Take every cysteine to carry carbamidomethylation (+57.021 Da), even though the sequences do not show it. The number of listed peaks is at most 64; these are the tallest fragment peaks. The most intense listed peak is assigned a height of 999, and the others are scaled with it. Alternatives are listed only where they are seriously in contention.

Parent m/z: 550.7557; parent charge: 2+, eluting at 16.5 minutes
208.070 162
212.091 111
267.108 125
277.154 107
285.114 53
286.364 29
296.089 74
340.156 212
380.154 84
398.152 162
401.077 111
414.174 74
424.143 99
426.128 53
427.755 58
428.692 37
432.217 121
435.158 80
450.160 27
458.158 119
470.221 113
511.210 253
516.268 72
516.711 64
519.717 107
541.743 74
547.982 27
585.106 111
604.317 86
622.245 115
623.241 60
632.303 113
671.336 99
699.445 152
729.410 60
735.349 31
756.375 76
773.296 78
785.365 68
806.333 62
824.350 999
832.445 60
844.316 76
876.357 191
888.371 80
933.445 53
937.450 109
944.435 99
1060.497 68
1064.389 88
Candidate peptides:
* YLANQPEHE | 95%
Modified residues: none; Molecular formula: C48H69N13O17; Intensity explained: 34%; Cleavages seen: 4 of 8; Protein match: Very-long-chain acyl-CoA synthetase (CCNA_02384, A0A0H3CAI6); Observed mass: 1099.497 Da; Termini: one end was not made by the enzyme; Order not fixed by the main ion series: A3-Q5, P6-E7, H8-E9
Identified fragments:
m/z 267.108: y2-H2O+
m/z 277.154: b2+
m/z 285.114: y2+
m/z 511.210: y4+
m/z 541.743: parent-H2O++
m/z 622.245: y5-NH3+
m/z 806.333: y7-H2O+
m/z 824.350: y7+
m/z 937.450: y8+

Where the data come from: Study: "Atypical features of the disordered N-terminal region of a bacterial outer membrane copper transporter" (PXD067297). The sample under study is from Caulobacter vibrioides NA1000. The peptides come from proteins digested with trypsin. Acquisition instrument: timsTOF Pro.